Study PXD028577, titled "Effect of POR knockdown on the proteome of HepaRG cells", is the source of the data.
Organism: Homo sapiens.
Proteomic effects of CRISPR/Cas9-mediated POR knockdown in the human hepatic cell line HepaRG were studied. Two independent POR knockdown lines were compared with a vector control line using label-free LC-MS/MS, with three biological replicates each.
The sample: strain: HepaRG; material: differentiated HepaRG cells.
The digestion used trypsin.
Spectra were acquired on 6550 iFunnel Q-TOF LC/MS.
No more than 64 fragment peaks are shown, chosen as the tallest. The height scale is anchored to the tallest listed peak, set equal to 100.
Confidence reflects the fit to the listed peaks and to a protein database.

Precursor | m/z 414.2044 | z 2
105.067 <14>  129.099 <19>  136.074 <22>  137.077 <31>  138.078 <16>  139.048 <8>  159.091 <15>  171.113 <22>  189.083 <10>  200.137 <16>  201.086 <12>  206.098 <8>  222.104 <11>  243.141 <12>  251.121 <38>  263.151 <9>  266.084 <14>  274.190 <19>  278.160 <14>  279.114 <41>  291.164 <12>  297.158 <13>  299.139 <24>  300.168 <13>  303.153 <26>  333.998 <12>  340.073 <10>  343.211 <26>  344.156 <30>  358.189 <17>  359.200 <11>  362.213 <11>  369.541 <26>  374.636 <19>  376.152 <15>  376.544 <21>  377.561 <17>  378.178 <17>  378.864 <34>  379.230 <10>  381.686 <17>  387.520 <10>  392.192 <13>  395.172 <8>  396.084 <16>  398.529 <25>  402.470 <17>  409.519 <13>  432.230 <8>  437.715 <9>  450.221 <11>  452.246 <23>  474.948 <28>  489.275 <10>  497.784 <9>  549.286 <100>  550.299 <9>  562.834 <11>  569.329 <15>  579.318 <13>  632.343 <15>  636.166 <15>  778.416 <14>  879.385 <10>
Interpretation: MFVSESK
Match confidence: uncertain
Competing matches: none close
Precursor neutral mass: 826.394 Da
Peak annotations: y5+ at 549.286 | b2+ at 279.114 | a2+ at 251.121 | b3+ at 378.178 | y4+ at 450.221